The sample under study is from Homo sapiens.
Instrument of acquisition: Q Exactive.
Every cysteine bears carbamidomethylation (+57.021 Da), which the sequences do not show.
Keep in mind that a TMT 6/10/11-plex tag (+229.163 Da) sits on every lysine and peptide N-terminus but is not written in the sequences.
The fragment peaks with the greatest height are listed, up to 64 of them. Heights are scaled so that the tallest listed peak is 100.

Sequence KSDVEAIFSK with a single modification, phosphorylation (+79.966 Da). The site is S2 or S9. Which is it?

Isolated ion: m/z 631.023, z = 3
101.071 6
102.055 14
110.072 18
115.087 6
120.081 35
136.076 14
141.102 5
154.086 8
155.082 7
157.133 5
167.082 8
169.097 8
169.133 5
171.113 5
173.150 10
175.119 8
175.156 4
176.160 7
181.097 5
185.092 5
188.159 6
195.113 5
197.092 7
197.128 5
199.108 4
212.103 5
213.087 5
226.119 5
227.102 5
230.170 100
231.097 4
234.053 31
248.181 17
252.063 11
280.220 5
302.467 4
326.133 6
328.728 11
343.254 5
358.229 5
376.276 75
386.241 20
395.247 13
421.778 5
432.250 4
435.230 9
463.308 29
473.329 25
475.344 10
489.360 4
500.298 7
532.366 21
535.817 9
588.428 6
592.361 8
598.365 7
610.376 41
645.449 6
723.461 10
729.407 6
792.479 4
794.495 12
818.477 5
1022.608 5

The observation of y2+ at 463.308, y3+ at 610.376 and y5+ at 794.495 is consistent with S2 and inconsistent with S9. The answer is S2, corresponding to KS[+79.9663]DVEAIFSK.

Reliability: almost certain, 99%
Fragment ions: {"whole tag": 230.170, "y1+": 376.276, "y3+": 610.376, "imm. F": 120.081, "y2+": 463.308, "b3-H3PO4++": 386.241, "imm. E": 102.055, "y5+": 794.495, "b2-H3PO4++": 328.728, "y4+": 723.461, "b6-H3PO4++": 535.817, "b3++": 435.230, "y3-H2O+": 592.361, "b5-H3PO4++": 500.298, "precursor-H3PO4+++": 598.365, "y7+": 1022.608}